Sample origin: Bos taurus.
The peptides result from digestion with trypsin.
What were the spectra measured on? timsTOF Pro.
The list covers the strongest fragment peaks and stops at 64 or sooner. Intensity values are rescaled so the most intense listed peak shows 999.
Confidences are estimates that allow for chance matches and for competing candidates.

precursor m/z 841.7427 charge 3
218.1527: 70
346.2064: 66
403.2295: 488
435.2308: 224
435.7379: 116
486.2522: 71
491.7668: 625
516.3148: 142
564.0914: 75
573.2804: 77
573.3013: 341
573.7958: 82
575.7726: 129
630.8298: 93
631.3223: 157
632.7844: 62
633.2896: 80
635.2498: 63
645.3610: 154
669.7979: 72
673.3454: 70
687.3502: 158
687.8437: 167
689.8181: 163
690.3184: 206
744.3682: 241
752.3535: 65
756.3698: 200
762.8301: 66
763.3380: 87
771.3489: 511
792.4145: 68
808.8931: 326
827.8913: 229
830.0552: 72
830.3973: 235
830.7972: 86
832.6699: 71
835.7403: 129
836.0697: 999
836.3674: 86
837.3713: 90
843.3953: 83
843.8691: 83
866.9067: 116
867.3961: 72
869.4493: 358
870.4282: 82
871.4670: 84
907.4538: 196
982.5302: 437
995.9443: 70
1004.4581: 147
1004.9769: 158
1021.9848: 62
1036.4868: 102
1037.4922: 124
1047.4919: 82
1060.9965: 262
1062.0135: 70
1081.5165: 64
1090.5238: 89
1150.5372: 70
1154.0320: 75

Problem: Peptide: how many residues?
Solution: The peptide is 22 residues long.

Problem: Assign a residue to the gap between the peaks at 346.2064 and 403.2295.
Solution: With a residue mass of 57.0215, glycine (G) matches the gap of 57.0231.

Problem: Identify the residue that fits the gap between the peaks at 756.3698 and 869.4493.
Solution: The step is 113.0795; leucine or isoleucine (L/I) has residue mass 113.0841 and matches it.

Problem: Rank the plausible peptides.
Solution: TSRPENAIIYNNNEDFQ(deam)IGQAK 0.99

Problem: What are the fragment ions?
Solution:
m/z 218.1527: y2
m/z 346.2064: y3
m/z 403.2295: y4
m/z 435.2308: b8++
m/z 491.7668: b9++
m/z 516.3148: y5
m/z 573.3013: b10++
m/z 575.7726: y10++
m/z 632.7844: y11++
m/z 633.2896: y11++ 13C
m/z 645.3610: y6
m/z 687.3502: b12++
m/z 689.8181: y12++
m/z 690.3184: y12++ 13C
m/z 744.3682: b13++
m/z 756.3698: b7
m/z 762.8301: y13-NH3++
m/z 763.3380: y13-NH3++ 13C
m/z 771.3489: y13++
m/z 792.4145: y7
m/z 808.8931: b14++
m/z 827.8913: y14++
m/z 835.7403: precursor-H2O+++
m/z 836.0697: precursor-NH3+++
m/z 869.4493: b8
m/z 907.4538: y8
m/z 982.5302: b9
m/z 995.9443: b17-NH3++
m/z 1004.4581: b17++
m/z 1036.4868: y9
m/z 1037.4922: y9 13C
m/z 1060.9965: b18++
m/z 1081.5165: y19-NH3++
m/z 1150.5372: y10

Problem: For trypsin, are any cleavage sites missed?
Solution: None present.

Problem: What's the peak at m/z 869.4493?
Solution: The peak at m/z 869.4493 is the ion b8, which here means the first 8 residues (TSRPENAI), charge 1+.

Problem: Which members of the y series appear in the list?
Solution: y2, y3, y4, y5, y6, y7, y8, y9, y10, y11, y12, y13 and y14.

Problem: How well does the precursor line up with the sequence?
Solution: That is an error of +1.0 ppm, since the calculated m/z is 841.7419.